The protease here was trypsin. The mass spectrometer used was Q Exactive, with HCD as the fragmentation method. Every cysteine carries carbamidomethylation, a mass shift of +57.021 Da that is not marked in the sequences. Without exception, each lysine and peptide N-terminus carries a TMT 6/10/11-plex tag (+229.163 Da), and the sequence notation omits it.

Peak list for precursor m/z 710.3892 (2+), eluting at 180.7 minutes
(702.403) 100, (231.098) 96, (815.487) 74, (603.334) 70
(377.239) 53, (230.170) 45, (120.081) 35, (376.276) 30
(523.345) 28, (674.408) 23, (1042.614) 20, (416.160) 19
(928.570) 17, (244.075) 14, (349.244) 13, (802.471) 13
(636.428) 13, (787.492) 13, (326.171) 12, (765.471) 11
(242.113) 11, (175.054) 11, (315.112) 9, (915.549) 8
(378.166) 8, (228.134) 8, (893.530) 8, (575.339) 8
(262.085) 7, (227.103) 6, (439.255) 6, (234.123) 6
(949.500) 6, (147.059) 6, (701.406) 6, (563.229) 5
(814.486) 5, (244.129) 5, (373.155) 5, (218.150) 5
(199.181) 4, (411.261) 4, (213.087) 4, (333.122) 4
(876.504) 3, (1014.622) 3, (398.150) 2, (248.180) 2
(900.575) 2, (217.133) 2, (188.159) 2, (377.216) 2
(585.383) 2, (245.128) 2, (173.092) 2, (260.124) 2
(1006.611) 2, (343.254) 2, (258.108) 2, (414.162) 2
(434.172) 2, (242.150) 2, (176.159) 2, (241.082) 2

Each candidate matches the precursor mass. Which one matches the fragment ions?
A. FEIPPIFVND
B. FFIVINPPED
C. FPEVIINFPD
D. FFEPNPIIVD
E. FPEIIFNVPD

C

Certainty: 99%
Interpreted peaks:
ion	m/z
F immonium	120.081
y2-H2O	213.087
internal FP-CO	217.133
internal PE	227.103
internal IN	228.134
cleaved tag	230.170
y2	231.098
internal FP	245.128
internal PEV	326.171
a1	349.244
b1	377.239
y3	378.166
internal PEVI	439.255
a3	575.339
b3	603.334
a4	674.408
b4	702.403
a5	787.492
b5	815.487
a6	900.575
b6	928.570
a7	1014.622
b7	1042.614